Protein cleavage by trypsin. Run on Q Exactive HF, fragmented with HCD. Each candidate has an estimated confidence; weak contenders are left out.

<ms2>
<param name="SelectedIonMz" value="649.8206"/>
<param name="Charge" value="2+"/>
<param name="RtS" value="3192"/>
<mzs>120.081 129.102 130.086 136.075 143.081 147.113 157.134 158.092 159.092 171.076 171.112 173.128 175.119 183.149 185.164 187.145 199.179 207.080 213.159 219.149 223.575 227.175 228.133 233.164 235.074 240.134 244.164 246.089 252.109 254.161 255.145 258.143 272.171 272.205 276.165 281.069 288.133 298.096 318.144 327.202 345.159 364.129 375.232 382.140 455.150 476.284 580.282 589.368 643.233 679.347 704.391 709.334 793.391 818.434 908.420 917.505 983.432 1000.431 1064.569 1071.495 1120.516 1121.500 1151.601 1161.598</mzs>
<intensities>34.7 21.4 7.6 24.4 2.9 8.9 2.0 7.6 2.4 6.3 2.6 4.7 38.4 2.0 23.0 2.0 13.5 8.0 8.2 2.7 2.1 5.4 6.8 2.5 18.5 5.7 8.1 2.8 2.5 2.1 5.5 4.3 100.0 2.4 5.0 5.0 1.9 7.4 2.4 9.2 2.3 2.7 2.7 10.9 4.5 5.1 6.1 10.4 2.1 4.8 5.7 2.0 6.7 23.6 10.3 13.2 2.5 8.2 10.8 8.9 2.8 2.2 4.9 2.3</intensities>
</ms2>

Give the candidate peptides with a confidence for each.
M[Oxidation]SFVNDLTVTR, probability 99%

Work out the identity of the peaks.
- y1, 175.119
- y2, 276.165
- y3, 375.232
- y4, 476.284
- y5, 589.368
- y6, 704.391
- y7, 818.434
- y8, 917.505
- y9, 1064.569
- y10, 1151.601
- b2, 235.074
- b3, 382.140
- y1-NH3, 158.092
- b2-CH4SO, 171.076
- b3-CH4SO, 318.144
- b3-H2O, 364.129
- a2, 207.080
- Imm-F, 120.081

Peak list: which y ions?
y1, y2, y3, y4, y5, y6, y7, y8, y9 and y10.

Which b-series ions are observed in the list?
b2 and b3.